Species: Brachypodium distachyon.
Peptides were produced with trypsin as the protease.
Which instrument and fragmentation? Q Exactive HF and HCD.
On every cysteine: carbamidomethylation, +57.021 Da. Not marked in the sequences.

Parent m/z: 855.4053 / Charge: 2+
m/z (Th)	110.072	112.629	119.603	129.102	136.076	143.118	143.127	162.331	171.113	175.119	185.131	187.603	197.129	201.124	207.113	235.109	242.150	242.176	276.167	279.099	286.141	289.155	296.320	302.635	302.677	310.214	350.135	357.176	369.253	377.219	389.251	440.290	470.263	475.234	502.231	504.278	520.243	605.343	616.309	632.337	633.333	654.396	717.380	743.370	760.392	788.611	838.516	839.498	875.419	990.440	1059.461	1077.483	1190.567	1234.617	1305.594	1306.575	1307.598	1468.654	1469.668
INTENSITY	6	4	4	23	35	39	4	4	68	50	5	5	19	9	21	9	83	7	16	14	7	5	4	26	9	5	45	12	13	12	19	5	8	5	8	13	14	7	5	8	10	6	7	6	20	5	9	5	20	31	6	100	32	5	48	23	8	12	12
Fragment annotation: y1 +R (175.119) | y2 +T (276.167) | y3 +I (389.251) | y4 +D (504.278) | y5 +Q (632.337) | y6 +Q (760.392) | y7 +D (875.419) | y9 +SD (1077.483) | y10 +I (1190.567) | y11 +D (1305.594) | y12 +Y (1468.654) | b2 +GL (171.113) | b3 +A (242.150) | b5 +YD (520.243) | y6-NH3 (743.370) | b5-H2O (502.231) | a2 (143.118) | int. IS (201.124) | int. AY-CO (207.113) | int. AY (235.109) | int. YD (279.099) | int. AYD (350.135) | int. QDI (357.176) | imm. Y (136.076) | y12+i (1469.668)
Best hit: GLAYDISDDQQDITR
Confidence: confident
Modifications: none | Mass error: +3.3 ppm | Matched intensity: 70% | Backbone bonds with an ion: 12 of 14 | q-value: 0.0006 | Observed mass: 1708.796 Da